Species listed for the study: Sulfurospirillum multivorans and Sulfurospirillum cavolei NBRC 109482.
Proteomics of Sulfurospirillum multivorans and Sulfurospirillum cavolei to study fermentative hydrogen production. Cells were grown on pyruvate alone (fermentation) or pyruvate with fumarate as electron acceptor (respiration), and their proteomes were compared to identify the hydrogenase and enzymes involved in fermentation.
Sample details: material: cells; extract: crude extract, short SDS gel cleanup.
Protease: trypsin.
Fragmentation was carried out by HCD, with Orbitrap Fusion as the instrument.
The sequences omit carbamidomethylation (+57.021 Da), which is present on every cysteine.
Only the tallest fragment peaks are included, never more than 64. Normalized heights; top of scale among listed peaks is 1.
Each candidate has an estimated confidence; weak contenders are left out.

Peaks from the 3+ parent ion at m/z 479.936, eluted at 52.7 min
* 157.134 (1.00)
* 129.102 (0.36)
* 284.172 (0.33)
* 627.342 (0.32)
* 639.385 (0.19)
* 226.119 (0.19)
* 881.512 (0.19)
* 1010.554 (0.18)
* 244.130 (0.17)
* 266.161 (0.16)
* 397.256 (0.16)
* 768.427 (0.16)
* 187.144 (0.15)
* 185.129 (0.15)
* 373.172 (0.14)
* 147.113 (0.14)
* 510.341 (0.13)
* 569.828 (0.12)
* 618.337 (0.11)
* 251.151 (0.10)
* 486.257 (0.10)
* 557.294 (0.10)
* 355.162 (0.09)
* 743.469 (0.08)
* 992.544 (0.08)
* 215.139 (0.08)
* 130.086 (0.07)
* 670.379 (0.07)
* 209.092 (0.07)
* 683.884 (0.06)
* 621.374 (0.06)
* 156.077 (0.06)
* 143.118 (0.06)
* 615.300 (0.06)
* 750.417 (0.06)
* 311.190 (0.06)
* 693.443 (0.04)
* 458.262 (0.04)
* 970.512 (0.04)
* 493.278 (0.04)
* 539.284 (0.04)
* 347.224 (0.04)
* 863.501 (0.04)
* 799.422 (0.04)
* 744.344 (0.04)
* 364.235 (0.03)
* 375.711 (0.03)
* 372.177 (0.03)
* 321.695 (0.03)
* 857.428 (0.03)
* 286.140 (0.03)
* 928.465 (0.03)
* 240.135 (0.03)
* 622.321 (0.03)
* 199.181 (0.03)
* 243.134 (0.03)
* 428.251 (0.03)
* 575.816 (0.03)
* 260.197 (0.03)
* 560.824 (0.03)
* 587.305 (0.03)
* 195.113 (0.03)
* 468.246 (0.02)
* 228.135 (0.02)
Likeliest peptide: AIDKELEELLHK - high, 99%
PTMs: none
Formula: C64H108N16O21
Share of listed intensity explained: 81%
Backbone bonds with an ion: 11 of 11
Residues the ladder does not order: none
Peak labels:
147.113,y1
284.172,y2
397.256,y3
510.341,y4
639.385,y5
768.427,y6
881.512,y7
1010.554,y8
569.828,y9^2
627.342,y10^2
683.884,y11^2
185.129,b2
428.251,b4
557.294,b5
670.379,b6
799.422,b7
928.465,b8
129.102,y1-H2O
130.086,y1-NH3
266.161,y2-H2O
621.374,y5-H2O
311.190,y5-H2O^2
750.417,y6-H2O
375.711,y6-H2O^2
863.501,y7-H2O
992.544,y8-H2O
560.824,y9-H2O^2
618.337,y10-H2O^2
539.284,b5-H2O
157.134,a2
215.139,EL-CO internal
243.134,EL internal
244.130,DK internal
251.151,LH internal
355.162,DKE-H2O internal
364.235,LLH internal
372.177,ELE internal
373.172,DKE internal
486.257,IDKE internal
493.278,ELLH internal